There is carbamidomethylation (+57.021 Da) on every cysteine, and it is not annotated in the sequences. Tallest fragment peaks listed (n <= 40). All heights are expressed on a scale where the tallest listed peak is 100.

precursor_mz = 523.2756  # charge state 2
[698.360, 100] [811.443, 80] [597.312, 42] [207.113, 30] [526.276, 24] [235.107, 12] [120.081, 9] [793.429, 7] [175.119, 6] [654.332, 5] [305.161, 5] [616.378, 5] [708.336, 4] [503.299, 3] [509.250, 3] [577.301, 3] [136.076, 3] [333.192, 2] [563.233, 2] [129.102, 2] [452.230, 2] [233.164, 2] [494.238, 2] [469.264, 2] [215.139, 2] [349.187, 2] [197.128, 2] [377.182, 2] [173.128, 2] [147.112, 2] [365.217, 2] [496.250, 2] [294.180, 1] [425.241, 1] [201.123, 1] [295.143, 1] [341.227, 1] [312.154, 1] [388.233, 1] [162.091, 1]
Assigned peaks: 175.119: y1 +R; 526.276: y4 +GFF; 597.312: y5 +A; 698.360: y6 +T; 811.443: y7 +L; 235.107: b2 +SF; 577.301: b6; 305.161: y2-NH3; 452.230: y3-NH3; 509.250: y4-NH3; 793.429: y7-H2O; 207.113: a2; 197.128: int. LT-H2O; 215.139: int. LT; 295.143: int. FF; 377.182: int. TAGF; 120.081: Imm-F
Sequence: SFLTAGFFR
Assignment confidence: confident, 99%
Modifications: none | Formula: C51H72N12O12 | Calculated mass: 1044.5393 Da | Explained intensity: 87% | Cleavages seen: 6 of 8 | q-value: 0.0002 | Protein: PH domain-containing protein (PPAR00522_LOCUS9762, A0A7S0UZ79) | Protein positions: 210-218 | Precursor neutral mass: 1044.537 Da

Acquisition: Derived from Polytomella sp. SAG 198.80. Sample details: strain: SAG 198.80; material: cells; medium: HBP medium with butyrate (1 gC/L); time: exponential growth phase. enzyme=trypsin. Data acquired on Q Exactive HF.